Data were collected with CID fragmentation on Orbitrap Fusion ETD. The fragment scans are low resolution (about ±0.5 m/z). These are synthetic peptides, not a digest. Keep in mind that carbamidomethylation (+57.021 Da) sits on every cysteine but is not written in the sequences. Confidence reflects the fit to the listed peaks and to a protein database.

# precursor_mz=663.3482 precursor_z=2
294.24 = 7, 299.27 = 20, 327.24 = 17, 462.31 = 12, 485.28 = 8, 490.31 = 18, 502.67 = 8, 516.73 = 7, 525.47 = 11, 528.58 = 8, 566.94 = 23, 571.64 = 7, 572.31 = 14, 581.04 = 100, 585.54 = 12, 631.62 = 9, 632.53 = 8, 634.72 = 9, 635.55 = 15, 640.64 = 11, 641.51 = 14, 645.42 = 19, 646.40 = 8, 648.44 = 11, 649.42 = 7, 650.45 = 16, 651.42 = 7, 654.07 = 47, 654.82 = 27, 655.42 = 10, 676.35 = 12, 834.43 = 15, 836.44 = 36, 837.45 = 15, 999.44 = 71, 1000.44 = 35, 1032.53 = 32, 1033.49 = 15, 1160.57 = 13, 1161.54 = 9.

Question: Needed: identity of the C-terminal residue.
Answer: Residue: phenylalanine (F).

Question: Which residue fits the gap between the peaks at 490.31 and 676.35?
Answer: That is a gap of 186.04, so it matches tryptophan (W) (residue mass 186.08).

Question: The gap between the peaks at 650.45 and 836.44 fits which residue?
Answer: That is a gap of 185.99, so it matches tryptophan (W) (residue mass 186.08).

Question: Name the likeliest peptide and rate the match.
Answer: GVGIYWKDLQF
Certainty: almost certain
Could also be: nothing close

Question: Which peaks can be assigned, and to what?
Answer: 294.24 y2; 299.27 a4; 327.24 b4; 462.31 a5; 490.31 b5; 516.73 b9 2+; 581.04 b10 2+; 585.54 y9 2+; 650.45 y5; 651.42 y5 iso1; 654.07 parent-H2O 2+; 676.35 b6; 836.44 y6; 837.45 y6 iso1; 999.44 y7; 1000.44 y7 iso1; 1032.53 b9; 1033.49 b9 iso1; 1160.57 b10; 1161.54 b10 iso1

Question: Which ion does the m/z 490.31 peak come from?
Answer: That peak, m/z 490.31, is b5: the first 5 residues (GVGIY), charge 1+.

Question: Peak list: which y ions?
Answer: y2, y5, y6, y7 and y9.

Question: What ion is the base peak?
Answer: The signal at m/z 581.04 corresponds to b10 2+, namely the first 10 residues (GVGIYWKDLQ), charge 2+.

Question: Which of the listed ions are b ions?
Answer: b4, b5, b6, b9 and b10.